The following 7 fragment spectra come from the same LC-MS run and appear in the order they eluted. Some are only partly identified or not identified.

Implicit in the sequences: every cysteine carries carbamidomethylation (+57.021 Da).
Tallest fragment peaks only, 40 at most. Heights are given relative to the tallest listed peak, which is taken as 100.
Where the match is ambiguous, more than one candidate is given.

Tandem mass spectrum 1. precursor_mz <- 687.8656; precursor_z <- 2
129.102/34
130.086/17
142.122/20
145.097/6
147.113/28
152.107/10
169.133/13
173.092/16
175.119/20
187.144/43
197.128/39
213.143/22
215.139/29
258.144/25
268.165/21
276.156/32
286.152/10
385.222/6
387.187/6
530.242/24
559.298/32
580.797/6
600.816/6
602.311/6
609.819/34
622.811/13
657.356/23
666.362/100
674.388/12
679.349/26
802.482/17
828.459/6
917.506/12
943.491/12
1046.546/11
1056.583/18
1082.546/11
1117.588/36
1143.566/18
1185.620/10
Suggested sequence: unknown

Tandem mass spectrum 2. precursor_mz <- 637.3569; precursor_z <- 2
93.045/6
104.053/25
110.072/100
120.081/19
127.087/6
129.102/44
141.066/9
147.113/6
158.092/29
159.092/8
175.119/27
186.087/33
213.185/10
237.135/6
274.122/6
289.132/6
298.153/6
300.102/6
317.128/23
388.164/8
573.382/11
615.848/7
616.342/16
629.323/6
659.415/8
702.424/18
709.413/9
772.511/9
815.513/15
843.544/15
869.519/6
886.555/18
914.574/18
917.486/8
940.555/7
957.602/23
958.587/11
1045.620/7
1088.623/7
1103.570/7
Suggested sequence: NAMAALEVK[Carbamyl]KR (confidence 50%); or NAMAALEVKK[Carbamyl]R (confidence 35%)
Positional isomers that this scan does not fully resolve.
Marked peaks (top candidate): 104.053 is immonium M; 158.092 is a2; 175.119 is y1; 186.087 is b2; 274.122 is AMA internal; 289.132 is a3; 300.102 is b3-NH3; 317.128 is b3; 388.164 is b4; 573.382 is y4; 702.424 is y5; 815.513 is y6; 869.519 is y7-NH3; 886.555 is y7; 940.555 is y8-NH3; 1088.623 is y9

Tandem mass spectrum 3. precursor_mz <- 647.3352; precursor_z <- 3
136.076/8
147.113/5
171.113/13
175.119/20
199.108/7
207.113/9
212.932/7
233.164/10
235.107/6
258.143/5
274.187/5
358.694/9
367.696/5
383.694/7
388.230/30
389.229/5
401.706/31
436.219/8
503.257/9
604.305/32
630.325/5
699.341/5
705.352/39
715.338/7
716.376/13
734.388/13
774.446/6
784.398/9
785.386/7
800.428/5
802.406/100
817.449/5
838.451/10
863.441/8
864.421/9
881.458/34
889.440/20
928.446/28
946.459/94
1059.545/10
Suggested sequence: KM[Oxidation]K[Carbamyl]SISFIGSPTTDNVR (confidence 60%); or K[Carbamyl]M[Oxidation]KSISFIGSPTTDNVR (confidence 20%); or [Carbamyl]-KM[Oxidation]KSISFIGSPTTDNVR (confidence 10%)
Positional isomers that this scan does not fully resolve.
Marked peaks (top candidate): 171.113 is IG internal; 175.119 is y1; 199.108 is PT internal; 207.113 is SF-CO internal; 235.107 is SF internal; 258.143 is IGS internal; 274.187 is y2; 358.694 is b6-H2O^2; 367.696 is b6^2; 388.230 is y3; 401.706 is y7^2; 436.219 is y8-H2O^2; 503.257 is y4; 604.305 is y5; 630.325 is b5-NH3; 705.352 is y6; 716.376 is b6-H2O; 734.388 is b6; 784.398 is y7-H2O; 785.386 is y7-NH3; 802.406 is y7; 863.441 is b7-H2O; 864.421 is b7-NH3; 881.458 is b7; 889.440 is y8; 928.446 is y9-H2O; 946.459 is y9; 1059.545 is y10

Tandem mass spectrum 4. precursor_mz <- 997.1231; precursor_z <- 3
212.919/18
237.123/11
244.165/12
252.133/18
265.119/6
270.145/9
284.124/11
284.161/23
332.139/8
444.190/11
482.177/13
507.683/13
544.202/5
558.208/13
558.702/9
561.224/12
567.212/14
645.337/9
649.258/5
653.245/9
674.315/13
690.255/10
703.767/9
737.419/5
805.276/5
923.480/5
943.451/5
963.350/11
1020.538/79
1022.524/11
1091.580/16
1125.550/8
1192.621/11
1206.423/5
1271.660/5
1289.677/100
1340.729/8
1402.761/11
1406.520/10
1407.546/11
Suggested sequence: CK[Carbamyl]DNEDGTCTVTYLPTAPGEYNITVK (confidence 25%); or [Carbamyl]-CKDNEDGTCTVTYLPTAPGEYNITVK (confidence 15%)
Positional isomers that this scan does not fully resolve.
Marked peaks (top candidate): 237.123 is TY-CO internal; 252.133 is PTA-H2O internal; 265.119 is TY internal; 270.145 is PTA internal; 284.124 is PGE internal; 332.139 is b2; 482.177 is b8^2; 645.337 is y12^2; 653.245 is b11-H2O^2; 674.315 is PGEYNI internal; 690.255 is b5; 703.767 is b12-H2O^2; 737.419 is y6; 805.276 is b6; 923.480 is y8; 963.350 is b8; 1020.538 is y9; 1091.580 is y10; 1192.621 is y11; 1206.423 is b10-H2O; 1271.660 is y12-H2O; 1289.677 is y12; 1402.761 is y13; 1406.520 is b12-H2O

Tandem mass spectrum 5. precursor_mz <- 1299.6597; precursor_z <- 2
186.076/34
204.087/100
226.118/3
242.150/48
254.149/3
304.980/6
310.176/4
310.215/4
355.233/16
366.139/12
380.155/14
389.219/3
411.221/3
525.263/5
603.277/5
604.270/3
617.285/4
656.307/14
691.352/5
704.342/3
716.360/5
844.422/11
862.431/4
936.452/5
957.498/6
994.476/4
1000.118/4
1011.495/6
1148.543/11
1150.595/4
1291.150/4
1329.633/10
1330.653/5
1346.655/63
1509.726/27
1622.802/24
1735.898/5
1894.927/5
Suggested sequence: LQLFSDGTILYPTHNQIMNTYK with an M+1 precursor (confidence 99%)
Modified residues: none
Marked peaks: 242.150 is b2; 310.176 is y2; 355.233 is b3; 389.219 is QLF internal; 411.221 is y3; 525.263 is y4; 656.307 is y5; 691.352 is PTHNQI internal; 844.422 is b8-H2O; 862.431 is b8; 957.498 is b9-H2O; 994.476 is y8-NH3; 1011.495 is y8; 1148.543 is y9; 1329.633 is y11-NH3; 1346.655 is y11; 1509.726 is y12; 1622.802 is y13; 1735.898 is y14

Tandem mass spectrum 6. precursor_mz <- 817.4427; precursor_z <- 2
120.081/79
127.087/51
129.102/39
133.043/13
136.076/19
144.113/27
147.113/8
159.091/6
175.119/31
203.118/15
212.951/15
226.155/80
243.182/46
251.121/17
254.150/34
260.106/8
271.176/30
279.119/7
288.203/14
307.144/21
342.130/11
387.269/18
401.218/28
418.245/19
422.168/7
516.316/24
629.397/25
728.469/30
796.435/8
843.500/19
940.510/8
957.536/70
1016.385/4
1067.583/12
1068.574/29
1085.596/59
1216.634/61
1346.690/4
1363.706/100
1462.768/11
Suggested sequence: K[Carbamyl]VFMQNDVIEVLR (confidence 55%); or [Carbamyl]-KVFMQNDVIEVLR (confidence 30%)
Positional isomers that this scan does not fully resolve.
Marked peaks (top candidate): 120.081 is immonium F; 144.113 is a1; 175.119 is y1; 243.182 is a2; 251.121 is FM-CO internal; 254.150 is b2-NH3; 260.106 is MQ internal; 271.176 is b2; 279.119 is FM internal; 288.203 is y2; 387.269 is y3; 401.218 is b3-NH3; 418.245 is b3; 516.316 is y4; 629.397 is y5; 728.469 is y6; 843.500 is y7; 940.510 is y8-NH3; 957.536 is y8; 1067.583 is y9-H2O; 1068.574 is y9-NH3; 1085.596 is y9; 1216.634 is y10; 1346.690 is b11; 1363.706 is y11; 1462.768 is y12

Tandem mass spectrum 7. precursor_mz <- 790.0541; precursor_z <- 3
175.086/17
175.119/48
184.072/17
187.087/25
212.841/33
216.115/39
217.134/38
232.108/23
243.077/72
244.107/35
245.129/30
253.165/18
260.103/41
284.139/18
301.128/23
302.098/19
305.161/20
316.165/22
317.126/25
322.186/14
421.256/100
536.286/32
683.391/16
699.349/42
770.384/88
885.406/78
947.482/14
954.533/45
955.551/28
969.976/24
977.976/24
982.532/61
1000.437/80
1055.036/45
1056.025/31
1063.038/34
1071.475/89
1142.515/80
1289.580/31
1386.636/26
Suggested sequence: GWGIIRPW[Oxidation]PFAADDAYDVFR (confidence 40%); or GW[Oxidation]GIIRPWPFAADDAYDVFR (confidence 30%); or GWGIIRP[Oxidation]WPFAADDAYDVFR (confidence 5%)
Positional isomers that this scan does not fully resolve.
Marked peaks (top candidate): 175.119 is y1; 216.115 is a2; 217.134 is PF-CO internal; 244.107 is b2; 245.129 is PF internal; 301.128 is b3; 302.098 is ADD internal; 305.161 is y2-NH3; 316.165 is PFA internal; 322.186 is y2; 421.256 is y3; 536.286 is y4; 683.391 is b6; 699.349 is y5; 770.384 is y6; 885.406 is y7; 954.533 is a8; 977.976 is y16^2; 982.532 is b8; 1000.437 is y8; 1063.038 is y18^2; 1071.475 is y9; 1142.515 is y10; 1289.580 is y11; 1386.636 is y12

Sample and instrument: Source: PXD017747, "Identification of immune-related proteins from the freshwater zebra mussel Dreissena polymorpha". The sample was taken from Dreissena polymorpha. Enzymatic digestion was performed using trypsin. MS used: Q Exactive HF.